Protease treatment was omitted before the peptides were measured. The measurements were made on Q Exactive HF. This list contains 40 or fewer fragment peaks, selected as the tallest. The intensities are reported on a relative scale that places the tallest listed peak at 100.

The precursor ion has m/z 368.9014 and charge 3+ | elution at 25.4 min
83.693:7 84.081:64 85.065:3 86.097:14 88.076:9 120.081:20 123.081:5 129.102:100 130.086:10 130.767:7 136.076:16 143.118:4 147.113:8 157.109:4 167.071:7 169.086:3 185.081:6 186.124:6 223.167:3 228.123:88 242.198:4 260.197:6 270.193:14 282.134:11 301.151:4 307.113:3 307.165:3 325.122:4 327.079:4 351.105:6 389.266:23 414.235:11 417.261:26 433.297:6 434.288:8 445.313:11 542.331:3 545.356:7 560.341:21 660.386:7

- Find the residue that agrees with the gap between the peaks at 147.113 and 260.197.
  The spacing comes out at 113.084. That corresponds to leucine or isoleucine (L/I), residue mass 113.084.

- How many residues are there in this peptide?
  The peptide is 9 residues long.

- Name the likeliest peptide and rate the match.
  #1 RLFKDGKLK, firm

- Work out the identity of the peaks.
  y1 at 147.113, y2 at 260.197, y4 at 445.313, y5 at 560.341, b2 at 270.193, b3 at 417.261, b4 at 545.356, b5 at 660.386, y1-H2O at 129.102, y1-NH3 at 130.086, y5-H2O at 542.331, a2 at 242.198, a3 at 389.266, internal KDG at 301.151, internal DGKL at 414.235, imm(K-NH3) at 84.081, imm(L/I) at 86.097, imm(F) at 120.081